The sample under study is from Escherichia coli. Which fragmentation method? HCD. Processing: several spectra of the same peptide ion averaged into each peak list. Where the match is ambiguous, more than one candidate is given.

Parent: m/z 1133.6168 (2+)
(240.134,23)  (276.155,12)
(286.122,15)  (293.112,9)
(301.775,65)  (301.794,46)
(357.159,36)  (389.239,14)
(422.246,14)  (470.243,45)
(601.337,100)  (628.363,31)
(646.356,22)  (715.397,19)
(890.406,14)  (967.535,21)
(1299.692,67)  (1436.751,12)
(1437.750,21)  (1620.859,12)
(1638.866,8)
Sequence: SAFINILAHPATAMISPAALEK
Assignment confidence: 90%
Modified residues: none | Monoisotopic mass: 2265.2191 Da | Bonds covered: 7 of 21 | Protein: Glutathione-binding protein GsiB (gsiB, P75797) | Residues whose order the peaks leave open: S1-I6, L7-A8, P10-I15, P17-A19, E21-K22
Peaks accounted for: internal-PAA = 240.134, y2 = 276.155, y3 = 389.239, y6 = 628.363, b6 = 646.356, y7 = 715.397, b9 = 967.535, y13 = 1299.692, y14 = 1436.751, y16 = 1620.859, b16 = 1638.866